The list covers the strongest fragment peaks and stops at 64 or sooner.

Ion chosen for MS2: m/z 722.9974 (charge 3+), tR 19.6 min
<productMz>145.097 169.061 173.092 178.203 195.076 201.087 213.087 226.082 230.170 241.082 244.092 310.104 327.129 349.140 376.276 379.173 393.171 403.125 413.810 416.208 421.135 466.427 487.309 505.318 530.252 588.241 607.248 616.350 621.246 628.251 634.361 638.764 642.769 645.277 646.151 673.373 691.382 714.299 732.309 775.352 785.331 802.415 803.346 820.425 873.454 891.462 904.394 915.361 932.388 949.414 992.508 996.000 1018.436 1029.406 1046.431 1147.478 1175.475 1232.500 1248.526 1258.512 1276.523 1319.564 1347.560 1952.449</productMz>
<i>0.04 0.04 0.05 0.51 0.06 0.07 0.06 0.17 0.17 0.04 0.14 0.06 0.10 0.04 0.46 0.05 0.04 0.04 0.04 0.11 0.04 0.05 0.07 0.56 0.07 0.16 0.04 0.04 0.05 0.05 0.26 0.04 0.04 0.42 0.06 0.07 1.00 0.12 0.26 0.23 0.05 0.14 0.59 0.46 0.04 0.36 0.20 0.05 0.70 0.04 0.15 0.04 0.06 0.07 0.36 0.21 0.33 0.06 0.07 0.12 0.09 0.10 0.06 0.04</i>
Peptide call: RMQNDSAENETAEGEEK(+229.16)
How sure: very strong, 99%
Monoisotopic mass: 2165.9698 Da
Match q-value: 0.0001
Taxon: Mus musculus
Precursor neutral mass: 2165.970 Da
Residues whose order the peaks leave open: R1-Q3
Matched peaks:
* 145.097 = TA-CO internal
* 173.092 = TA internal
* 201.087 = AE internal
* 226.082 = EN-H2O internal
* 230.170 = whole tag
* 244.092 = EN internal
* 376.276 = y1
* 393.171 = b7-H2O(2+)
* 416.208 = b3
* 487.309 = y2-H2O
* 505.318 = y2
* 530.252 = b4
* 588.241 = b10(2+)
* 616.350 = y3-H2O
* 628.251 = b5-NH3
* 634.361 = y3
* 638.764 = b11(2+)
* 645.277 = b5
* 673.373 = y4-H2O
* 691.382 = y4
* 714.299 = b6-H2O
* 732.309 = b6
* 775.352 = a7
* 785.331 = b7-H2O
* 802.415 = y5-H2O
* 803.346 = b7
* 820.425 = y5
* 873.454 = y6-H2O
* 891.462 = y6
* 904.394 = a8
* 915.361 = b8-NH3
* 932.388 = b8
* 992.508 = y7
* 1018.436 = a9
* 1029.406 = b9-NH3
* 1046.431 = b9
* 1147.478 = a10
* 1175.475 = b10
* 1248.526 = a11
* 1258.512 = b11-H2O
* 1276.523 = b11
* 1319.564 = a12
* 1347.560 = b12

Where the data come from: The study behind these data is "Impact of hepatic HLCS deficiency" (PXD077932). organism=Mus musculus. The sample: run type: fraction series; material: liver; genotype: Hlcs floxed; time: 24 h fasted; tmt mix: eGFP-injected control and iCre-injected Hlcs liver knockout; fraction: 4. Proteins were proteolysed with trypsin. Fragmentation by HCD; spectra measured on Orbitrap Fusion Lumos.